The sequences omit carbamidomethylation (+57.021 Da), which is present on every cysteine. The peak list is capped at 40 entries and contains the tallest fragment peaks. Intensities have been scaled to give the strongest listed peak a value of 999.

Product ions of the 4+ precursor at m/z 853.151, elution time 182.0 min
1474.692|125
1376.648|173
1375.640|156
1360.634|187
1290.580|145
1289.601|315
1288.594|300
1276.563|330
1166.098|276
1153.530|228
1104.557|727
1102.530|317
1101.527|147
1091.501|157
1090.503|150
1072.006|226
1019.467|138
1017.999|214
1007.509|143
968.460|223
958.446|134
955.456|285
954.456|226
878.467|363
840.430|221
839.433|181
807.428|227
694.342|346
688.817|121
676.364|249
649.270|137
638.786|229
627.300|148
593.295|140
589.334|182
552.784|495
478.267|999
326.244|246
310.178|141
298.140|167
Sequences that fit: no confident match

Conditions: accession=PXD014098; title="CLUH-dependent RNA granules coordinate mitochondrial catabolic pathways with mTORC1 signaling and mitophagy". The origin of the sample is Mus musculus. Experimental condition: material: primary hepatocytes; genotype: liver-specific Cluh knockout. Proteolysis: trypsin. How were the spectra acquired? On Q Exactive, using HCD.